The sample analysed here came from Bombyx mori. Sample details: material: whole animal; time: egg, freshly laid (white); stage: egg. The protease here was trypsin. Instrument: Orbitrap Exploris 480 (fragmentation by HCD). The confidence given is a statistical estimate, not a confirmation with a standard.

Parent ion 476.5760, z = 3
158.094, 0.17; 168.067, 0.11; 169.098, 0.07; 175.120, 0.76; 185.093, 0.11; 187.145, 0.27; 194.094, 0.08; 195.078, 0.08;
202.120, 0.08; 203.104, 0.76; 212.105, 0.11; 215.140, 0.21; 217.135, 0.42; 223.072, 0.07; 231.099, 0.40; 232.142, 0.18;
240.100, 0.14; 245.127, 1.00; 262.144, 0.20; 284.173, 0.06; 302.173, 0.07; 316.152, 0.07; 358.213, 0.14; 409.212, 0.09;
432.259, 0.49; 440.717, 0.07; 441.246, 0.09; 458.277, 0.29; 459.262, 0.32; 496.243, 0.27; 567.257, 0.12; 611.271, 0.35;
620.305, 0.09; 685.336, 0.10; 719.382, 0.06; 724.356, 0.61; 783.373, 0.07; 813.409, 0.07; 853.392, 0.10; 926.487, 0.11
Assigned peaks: 284.173 (y2 +HK); 685.336 (y5 +YHT); 813.409 (y6 +Q); 926.487 (y7 +L); 240.100 (b2-H2O)
Likeliest peptide: EQPFLQYHTHK
Reliability: 90%
Also possible: nothing close
Calculated monoisotopic mass: 1426.6993 Da
Mass error: +4.8 ppm
Explained intensity: 5%
Observed mass: 1426.706 Da
Residues whose order the peaks leave open: E1-F4, Y7-T9, H10-K11